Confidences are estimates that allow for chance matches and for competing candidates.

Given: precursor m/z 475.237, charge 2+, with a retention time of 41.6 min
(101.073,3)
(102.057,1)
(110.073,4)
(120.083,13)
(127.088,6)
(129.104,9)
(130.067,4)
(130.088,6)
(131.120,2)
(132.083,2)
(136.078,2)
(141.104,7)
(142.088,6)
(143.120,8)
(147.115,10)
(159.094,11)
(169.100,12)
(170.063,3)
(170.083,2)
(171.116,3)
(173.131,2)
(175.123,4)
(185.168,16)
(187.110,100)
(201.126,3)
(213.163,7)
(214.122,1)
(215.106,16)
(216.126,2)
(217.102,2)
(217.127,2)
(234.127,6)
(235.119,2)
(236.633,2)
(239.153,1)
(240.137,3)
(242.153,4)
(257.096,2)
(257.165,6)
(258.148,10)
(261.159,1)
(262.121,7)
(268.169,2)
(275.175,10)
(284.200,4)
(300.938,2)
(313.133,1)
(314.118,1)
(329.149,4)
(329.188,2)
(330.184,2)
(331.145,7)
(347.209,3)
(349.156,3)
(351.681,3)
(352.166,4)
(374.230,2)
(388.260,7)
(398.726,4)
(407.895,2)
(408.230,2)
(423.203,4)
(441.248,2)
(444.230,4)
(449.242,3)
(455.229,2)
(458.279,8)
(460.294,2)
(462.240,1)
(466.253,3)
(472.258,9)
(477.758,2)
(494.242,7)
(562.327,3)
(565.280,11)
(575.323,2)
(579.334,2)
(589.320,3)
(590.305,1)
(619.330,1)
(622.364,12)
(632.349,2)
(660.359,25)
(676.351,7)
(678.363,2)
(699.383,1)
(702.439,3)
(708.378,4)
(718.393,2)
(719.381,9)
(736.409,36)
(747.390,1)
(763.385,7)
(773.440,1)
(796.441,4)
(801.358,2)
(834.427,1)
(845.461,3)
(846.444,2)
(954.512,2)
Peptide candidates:
#1 WSGFPAER: 0.90
PTMs: none
Molecular formula: C44H60N12O12
Explained intensity: 11%
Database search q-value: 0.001
From protein: L-lactate dehydrogenase (ldhL, A0A2X0QLU9)
Protein positions: 135-142
Precursor neutral mass: 948.459 Da
Order not fixed by the main ion series: P5-E7
Matched peaks: 102.057 (immonium E); 120.083 (immonium F); 159.094 (immonium W); 175.123 (y1); 236.633 (y4^2); 313.133 (b3-H2O); 331.145 (b3); 455.229 (y4-NH3); 472.258 (y4); 619.330 (y5); 676.351 (y6); 763.385 (y7)
Probably mixed in: DVHAAAIPAVSAPHLGSASK/4 at m/z 475.51, with 147.115 (y1); 215.106 (b2); 352.166 (b3); 423.203 (b4); 449.242 (y5); 494.242 (b5); 562.327 (y6); 565.280 (b6); 678.363 (b7); 796.441 (y8); 954.512 (y10)

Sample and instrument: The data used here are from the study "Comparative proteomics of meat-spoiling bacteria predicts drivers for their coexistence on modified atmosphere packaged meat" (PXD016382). Experimental condition: material: bacterial cells; medium: meat simulation medium; time: exponential growth phase. Proteolysis: trypsin. Fragmentation was carried out by HCD, with Q Exactive HF-X as the instrument.